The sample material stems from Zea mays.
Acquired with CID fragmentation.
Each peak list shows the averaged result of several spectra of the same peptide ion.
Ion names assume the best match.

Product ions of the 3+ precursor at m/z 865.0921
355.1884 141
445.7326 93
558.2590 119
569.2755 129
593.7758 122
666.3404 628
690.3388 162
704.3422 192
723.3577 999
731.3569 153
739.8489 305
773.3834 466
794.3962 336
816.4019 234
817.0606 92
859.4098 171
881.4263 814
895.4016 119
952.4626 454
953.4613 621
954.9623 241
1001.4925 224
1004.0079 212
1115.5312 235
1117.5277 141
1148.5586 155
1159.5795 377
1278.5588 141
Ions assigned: 558.2590 y10^2; 569.2755 y4; 593.7758 y11^2; 666.3404 y5; 704.3422 b14^2; 723.3577 y6; 739.8489 b15^2; 773.3834 y22^3; 794.3962 y7; 817.0606 y23^3; 859.4098 p-NH3^3; 881.4263 y8; 952.4626 y9; 1004.0079 y19^2; 1115.5312 y10; 1159.5795 y22^2
Candidate: GSMPDVVAHTAVLEAYASAGPAHWR - 90%
PTMs: none | Molecular formula: C115H173N33O34S | Intensity explained: 70% | Backbone bonds with an ion: 11 of 24